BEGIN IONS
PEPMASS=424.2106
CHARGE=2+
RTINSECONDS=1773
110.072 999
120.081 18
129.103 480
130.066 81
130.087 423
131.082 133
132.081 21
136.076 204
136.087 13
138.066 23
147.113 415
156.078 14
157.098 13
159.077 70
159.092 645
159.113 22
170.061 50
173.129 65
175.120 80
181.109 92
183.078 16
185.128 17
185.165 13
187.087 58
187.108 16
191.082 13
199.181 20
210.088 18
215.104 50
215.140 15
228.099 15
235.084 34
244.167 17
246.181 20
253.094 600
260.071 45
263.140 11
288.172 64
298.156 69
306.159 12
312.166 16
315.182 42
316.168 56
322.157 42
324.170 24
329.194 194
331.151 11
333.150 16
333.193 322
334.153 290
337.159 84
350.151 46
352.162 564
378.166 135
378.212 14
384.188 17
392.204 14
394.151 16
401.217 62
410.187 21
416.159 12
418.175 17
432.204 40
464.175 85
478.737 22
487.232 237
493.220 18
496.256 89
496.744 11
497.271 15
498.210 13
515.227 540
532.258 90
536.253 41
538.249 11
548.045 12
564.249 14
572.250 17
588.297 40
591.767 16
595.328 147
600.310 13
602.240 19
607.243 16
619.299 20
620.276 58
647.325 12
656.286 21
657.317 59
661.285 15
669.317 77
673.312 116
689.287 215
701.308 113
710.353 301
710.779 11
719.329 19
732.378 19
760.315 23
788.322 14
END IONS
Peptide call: HDVYWK
ID confidence: very high, 98%
Mods: none | Theoretical neutral mass: 846.4024 Da | Precursor error: +5.0 ppm | Share of listed intensity explained: 72% | Bond coverage: 5 of 5 | Stretches of unproven order: none
Fragment ions: 110.072 = Imm-H, 159.092 = Imm-W, 253.094 = b2, 352.162 = b3, 515.227 = b4, 129.103 = y1-H2O, 130.087 = y1-NH3, 147.113 = y1, 333.193 = y2, 710.353 = y5, 334.153 = b3-H2O, 487.232 = a4, 136.076 = Imm-Y, 595.328 = y4, 378.166 = int(DVY), 673.312 = a5, 701.308 = b5, 496.256 = y3, 316.168 = y2-NH3, 215.104 = int(DV), 350.151 = int(YW), 322.157 = int(YW-CO), 315.182 = y2-H2O, 235.084 = b2-H2O, 324.170 = a3, 187.108 = int(DV-CO), 564.249 = int(DVYW), 263.140 = int(VY)

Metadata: Biological source: Homo sapiens. Protein digestion was performed with trypsin. MS/MS fragmentation: HCD.